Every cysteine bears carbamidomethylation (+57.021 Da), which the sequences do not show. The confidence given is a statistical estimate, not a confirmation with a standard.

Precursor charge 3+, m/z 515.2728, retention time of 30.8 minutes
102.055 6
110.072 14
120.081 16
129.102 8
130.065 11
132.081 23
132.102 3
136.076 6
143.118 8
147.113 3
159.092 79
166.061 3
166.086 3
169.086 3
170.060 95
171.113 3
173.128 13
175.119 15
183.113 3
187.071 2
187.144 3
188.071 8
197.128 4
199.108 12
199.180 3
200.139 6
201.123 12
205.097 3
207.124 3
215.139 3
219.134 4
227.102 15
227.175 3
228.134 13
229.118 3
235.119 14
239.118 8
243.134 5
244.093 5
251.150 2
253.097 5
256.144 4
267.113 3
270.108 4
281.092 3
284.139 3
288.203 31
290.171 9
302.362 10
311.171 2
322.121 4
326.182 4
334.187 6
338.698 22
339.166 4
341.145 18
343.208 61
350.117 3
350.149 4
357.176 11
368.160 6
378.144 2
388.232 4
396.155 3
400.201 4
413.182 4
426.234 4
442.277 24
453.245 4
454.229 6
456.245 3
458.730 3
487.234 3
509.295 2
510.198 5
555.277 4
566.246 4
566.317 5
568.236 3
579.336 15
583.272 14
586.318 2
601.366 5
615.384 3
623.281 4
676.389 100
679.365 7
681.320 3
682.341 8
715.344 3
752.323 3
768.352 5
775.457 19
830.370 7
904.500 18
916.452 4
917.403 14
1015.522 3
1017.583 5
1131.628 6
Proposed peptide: WPENLQ(deam)VPHVPAR (confidence 99%)
Mods: deamidation on Q6
Elemental formula: C71H106N20O19
Explained intensity: 61%
Bonds covered: 11 of 12
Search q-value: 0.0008
Precursor neutral mass: 1542.797 Da
Order taken from the database: P11-A12
Assignments:
  102.055 imm(E)
  110.072 imm(H)
  159.092 imm(W)
  175.119 y(1)
  197.128 internal VP
  199.108 internal PE-CO
  200.139 internal NL-CO
  201.123 internal Q(deam)V-CO
  207.124 internal PH-CO
  215.139 internal LQ(deam)-CO
  227.102 internal PE
  228.134 internal NL
  229.118 internal Q(deam)V
  235.119 internal PH
  243.134 internal LQ(deam)
  244.093 internal EN
  256.144 a(2)
  284.139 b(2)
  290.171 y(5)^2
  326.182 y(3)-NH3
  334.187 internal VPH
  338.698 y(6)^2
  339.166 internal ENL-H2O
  341.145 internal PEN
  343.208 y(3)
  357.176 internal ENL
  388.232 y(7)^2
  413.182 b(3)
  442.277 y(4)
  453.245 y(12)^3
  454.229 internal PENL
  456.245 internal NLQ(deam)V
  509.295 y(9)^2
  510.198 b(4)-NH3
  566.317 y(10)^2
  579.336 y(5)
  583.272 internal PENLQ(deam)
  623.281 b(5)-NH3
  676.389 y(6)
  679.365 y(12)^2
  682.341 internal PENLQ(deam)V
  752.323 b(6)-NH3
  775.457 y(7)
  904.500 y(8)
  1017.583 y(9)
  1131.628 y(10)

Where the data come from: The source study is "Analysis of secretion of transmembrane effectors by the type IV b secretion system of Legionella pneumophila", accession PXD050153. Sample origin: Legionella pneumophila. The peptides result from digestion with trypsin. Recorded with HCD fragmentation (instrument: Q Exactive).